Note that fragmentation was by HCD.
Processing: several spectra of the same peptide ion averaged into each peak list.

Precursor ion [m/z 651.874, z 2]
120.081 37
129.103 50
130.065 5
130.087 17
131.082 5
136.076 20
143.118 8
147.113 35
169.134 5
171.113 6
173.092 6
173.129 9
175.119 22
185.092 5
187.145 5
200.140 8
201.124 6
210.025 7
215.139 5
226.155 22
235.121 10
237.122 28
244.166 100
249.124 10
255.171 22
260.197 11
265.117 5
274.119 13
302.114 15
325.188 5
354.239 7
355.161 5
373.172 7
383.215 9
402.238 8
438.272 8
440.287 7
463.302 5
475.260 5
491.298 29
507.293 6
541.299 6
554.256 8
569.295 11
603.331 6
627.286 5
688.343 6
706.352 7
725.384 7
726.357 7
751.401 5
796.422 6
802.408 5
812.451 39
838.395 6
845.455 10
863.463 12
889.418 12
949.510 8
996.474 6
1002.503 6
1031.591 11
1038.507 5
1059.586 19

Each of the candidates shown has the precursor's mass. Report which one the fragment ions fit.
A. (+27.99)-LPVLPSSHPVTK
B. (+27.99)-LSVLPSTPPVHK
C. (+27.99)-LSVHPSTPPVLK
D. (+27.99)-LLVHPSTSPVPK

D, peptide (+27.99)-LLVHPSTSPVPK. Matching b and y ions: 1 for A, 2 for B, 2 for C and 11 for D.

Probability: 99%
Peak assignments:
* 129.103 = y1-H2O+
* 130.087 = y1-NH3+
* 147.113 = y1+
* 226.155 = y2-H2O+
* 244.166 = y2+
* 255.171 = b2+
* 354.239 = b3+
* 373.172 = internal PSTS
* 440.287 = y4+
* 463.302 = a4+
* 475.260 = y9++
* 491.298 = b4+
* 569.295 = internal PSTSPV
* 812.451 = y8+
* 845.455 = b8-H2O+
* 863.463 = b8+
* 949.510 = y9+
* 1031.591 = a10+
* 1059.586 = b10+